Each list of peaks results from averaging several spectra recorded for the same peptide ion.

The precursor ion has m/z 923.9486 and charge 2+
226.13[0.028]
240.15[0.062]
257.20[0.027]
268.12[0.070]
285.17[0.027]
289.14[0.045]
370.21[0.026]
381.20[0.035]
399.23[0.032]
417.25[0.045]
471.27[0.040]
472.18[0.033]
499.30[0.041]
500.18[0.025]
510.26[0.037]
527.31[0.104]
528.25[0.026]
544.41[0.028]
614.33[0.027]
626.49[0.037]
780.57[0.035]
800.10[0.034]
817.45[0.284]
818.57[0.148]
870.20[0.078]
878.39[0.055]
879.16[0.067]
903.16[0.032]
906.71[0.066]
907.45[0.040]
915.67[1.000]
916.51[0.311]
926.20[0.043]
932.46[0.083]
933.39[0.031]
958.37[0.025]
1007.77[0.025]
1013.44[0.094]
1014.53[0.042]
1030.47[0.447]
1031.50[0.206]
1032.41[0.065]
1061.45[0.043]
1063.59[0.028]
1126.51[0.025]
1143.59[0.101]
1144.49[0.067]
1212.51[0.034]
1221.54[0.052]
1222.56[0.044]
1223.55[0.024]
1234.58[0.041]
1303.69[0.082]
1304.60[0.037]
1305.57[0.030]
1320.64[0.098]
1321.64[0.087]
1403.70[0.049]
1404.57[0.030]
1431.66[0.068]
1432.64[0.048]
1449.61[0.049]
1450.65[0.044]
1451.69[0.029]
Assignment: RQLEVC(cam)EDIC(cam)QQIR (very strong)
Modified residues: carbamidomethylation on C6 and carbamidomethylation on C10; Elemental formula: C74H127N25O26S2; Protein match: Phospho-2-dehydro-3-deoxyheptonate aldolase, Trp-sensitive (aroH, P00887); Position in protein: 276-289; Species: Escherichia coli
Interpreted peaks: b8 (1030.47), y6 (817.45), b8 M+1 (1031.50), y6 M+1 (818.57), b4 (527.31), b9 (1143.59), y10 (1320.64), b8-NH3 (1013.44), y10 M+1 (1321.64), y7 (932.46), b10 (1303.69), b2-NH3 (268.12), b9 M+1 (1144.49), y9 (1221.54), a11 (1403.70), y11 (1449.61), y9 M+1 (1222.56), y11 M+1 (1450.65), y8 (1061.45), b8-NH3 M+1 (1014.53), a4 (499.30), b4-NH3 (510.26), b5 (626.49), b10 M+1 (1304.60), b3-NH3 (381.20), y3-NH3 (399.23), y7 M+1 (933.39), y4 (544.41), a2 (257.20), b2 (285.17), a3 (370.21), b4 M+1 (528.25), b9-NH3 (1126.51)

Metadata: The sample analysed here came from Escherichia coli. Fragmentation technique: HCD. Expect fragment mass errors of up to 0.5 m/z.